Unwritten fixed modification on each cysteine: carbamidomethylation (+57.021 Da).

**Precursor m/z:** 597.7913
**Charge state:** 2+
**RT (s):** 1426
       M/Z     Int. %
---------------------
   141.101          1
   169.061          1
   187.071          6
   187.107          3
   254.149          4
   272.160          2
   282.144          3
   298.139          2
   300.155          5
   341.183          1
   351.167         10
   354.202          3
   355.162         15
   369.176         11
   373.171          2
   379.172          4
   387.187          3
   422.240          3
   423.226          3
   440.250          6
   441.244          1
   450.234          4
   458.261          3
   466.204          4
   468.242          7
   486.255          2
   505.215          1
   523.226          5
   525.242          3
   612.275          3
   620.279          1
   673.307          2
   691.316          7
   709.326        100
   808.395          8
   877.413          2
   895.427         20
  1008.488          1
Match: EGISVPSGHSGPA
How sure: 99%
Modifications: none; Theoretical neutral mass: 1193.5677 Da; Precursor error: +0.3 ppm; Bonds covered: 7 of 12; Source protein: Uncharacterized protein (FEAC_24340, A0A0D8FRA0); Position in protein: 111-123; Species: Ferrimicrobium acidiphilum; Observed mass: 1193.568 Da; Termini: one end was not made by the enzyme
Explained peaks:
187.107 → y2
525.242 → y6
612.275 → y7
709.326 → y8
355.162 → y8++
808.395 → y9
895.427 → y10
187.071 → b2
300.155 → b3
387.187 → b4
486.255 → b5
691.316 → y8-H2O
877.413 → y10-H2O
169.061 → b2-H2O
282.144 → b3-H2O
369.176 → b4-H2O
468.242 → b5-H2O
272.160 → a3
458.261 → a5
341.183 → int(VPSG)
379.172 → int(PSGH)
466.204 → int(PSGHS)
523.226 → int(PSGHSG)

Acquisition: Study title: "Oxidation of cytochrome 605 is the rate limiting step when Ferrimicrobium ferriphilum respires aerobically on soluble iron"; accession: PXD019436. Species sampled: Ferrimicrobium acidiphilum DSM 19497. Sample conditions: strain: DSM 19497; material: cells. Proteins were proteolysed with trypsin. The fragmentation method was HCD, and the measurements were made on Orbitrap Fusion.